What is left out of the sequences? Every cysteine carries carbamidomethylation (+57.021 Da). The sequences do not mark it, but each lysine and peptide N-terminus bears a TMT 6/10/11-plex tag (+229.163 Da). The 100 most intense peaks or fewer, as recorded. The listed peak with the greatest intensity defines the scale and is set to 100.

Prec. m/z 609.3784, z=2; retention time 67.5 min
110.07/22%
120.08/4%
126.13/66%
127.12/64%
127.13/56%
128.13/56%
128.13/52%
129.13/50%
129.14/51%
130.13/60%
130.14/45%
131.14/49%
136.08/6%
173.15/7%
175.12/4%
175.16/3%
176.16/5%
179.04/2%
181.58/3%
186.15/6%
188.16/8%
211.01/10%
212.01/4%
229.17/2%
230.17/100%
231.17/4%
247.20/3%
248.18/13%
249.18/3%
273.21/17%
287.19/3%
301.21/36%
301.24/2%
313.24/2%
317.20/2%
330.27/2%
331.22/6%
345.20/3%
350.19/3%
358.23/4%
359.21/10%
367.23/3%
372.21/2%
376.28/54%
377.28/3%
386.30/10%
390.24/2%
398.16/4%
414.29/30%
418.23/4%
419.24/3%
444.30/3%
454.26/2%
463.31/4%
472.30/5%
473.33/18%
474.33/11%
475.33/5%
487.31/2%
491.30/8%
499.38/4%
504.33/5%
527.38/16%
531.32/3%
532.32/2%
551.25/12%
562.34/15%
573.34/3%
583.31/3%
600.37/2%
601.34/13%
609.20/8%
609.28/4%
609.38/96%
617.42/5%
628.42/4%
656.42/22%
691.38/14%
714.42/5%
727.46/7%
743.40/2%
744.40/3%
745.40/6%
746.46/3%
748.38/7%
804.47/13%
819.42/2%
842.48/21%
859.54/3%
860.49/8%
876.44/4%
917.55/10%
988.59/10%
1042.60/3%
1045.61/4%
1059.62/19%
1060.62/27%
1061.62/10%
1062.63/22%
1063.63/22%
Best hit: ALLEADK
Match probability: 99%
Mods: only the fixed ones
Calculated mass: 1216.7433 Da
Share of listed intensity explained: 71%
Backbone bonds with an ion: 6 of 6
From protein: Cytospin-B (Specc1, Q5SXY1)
Position in protein: 555-561
Species: Mus musculus
Observed mass: 1216.742 Da
Assigned peaks:
ion	m/z
reporter	126.13
reporter	127.12
reporter	127.13
reporter	128.13
reporter	128.13
reporter	129.13
reporter	129.14
reporter	130.13
reporter	130.14
reporter	131.14
intact tag	230.17
intact tag isotope	231.17
a1	273.21
b1	301.21
y1	376.28
y1 isotope	377.28
a2	386.30
b2	414.29
y2	491.30
a3	499.38
b3	527.38
y3	562.34
p-H2O++	600.37
p++	609.38
a4	628.42
b4	656.42
y4	691.38
b5	727.46
y5	804.47
b6	842.48
y6	917.55

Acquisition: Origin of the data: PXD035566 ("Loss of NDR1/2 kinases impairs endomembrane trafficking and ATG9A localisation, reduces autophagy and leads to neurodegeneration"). Sample organism: Mus musculus. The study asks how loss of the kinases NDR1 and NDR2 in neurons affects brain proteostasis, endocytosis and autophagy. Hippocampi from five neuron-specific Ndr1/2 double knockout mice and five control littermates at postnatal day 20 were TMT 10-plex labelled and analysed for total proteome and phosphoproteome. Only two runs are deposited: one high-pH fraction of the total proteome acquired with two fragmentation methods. Sample conditions: strain: C57BL/6J background; material: hippocampus; time: postnatal day 20; extract: total proteome (phospho-enrichment flow-through), high-pH reversed-phase fraction; tmt mix: 5 control and 5 Ndr1/2 double knockout hippocampi; fraction: high-pH fraction 4. Proteins were proteolysed with trypsin. The spectra come from Orbitrap Eclipse, and fragmentation was by HCD.